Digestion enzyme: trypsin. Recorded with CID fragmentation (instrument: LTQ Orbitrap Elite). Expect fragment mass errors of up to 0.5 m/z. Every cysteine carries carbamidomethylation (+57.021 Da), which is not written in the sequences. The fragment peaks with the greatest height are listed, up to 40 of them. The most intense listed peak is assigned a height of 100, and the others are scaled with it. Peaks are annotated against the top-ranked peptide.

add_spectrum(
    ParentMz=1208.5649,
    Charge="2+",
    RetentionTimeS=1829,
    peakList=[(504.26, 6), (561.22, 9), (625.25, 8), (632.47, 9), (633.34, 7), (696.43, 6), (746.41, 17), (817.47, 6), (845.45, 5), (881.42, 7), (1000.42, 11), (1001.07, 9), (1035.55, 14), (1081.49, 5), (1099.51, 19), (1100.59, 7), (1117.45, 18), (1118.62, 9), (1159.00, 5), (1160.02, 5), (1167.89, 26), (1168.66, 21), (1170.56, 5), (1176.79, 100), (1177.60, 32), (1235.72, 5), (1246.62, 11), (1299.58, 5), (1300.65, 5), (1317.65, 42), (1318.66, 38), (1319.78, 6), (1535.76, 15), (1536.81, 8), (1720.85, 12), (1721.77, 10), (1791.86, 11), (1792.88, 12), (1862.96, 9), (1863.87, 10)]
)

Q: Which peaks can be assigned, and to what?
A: 504.26: y4, 633.34: y5 +E, 746.41: y6 +L, 845.45: y7 +V, 1117.45: y10 +SNA, 1246.62: y11 +E, 1317.65: y12 +A, 1535.76: y13 +W[Dioxidation], 1720.85: y15 +GQ, 1791.86: y16 +A, 1862.96: y17 +A, 1000.42: y18(2+) +H, 625.25: b6, 696.43: b7 +A, 881.42: b9 +GQ, 1099.51: b10 +W[Dioxidation], 1170.56: b11 +A, 1299.58: b12 +E, 1081.49: b10-18, 1118.62: y10 13C, 1318.66: y12 13C, 1536.81: y13 13C, 1721.77: y15 13C, 1792.88: y16 13C, 1863.87: y17 13C

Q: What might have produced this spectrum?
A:
  GM[Oxidation]VLHAAGQW[Dioxidation]AESNAVLEEAER	fairly confident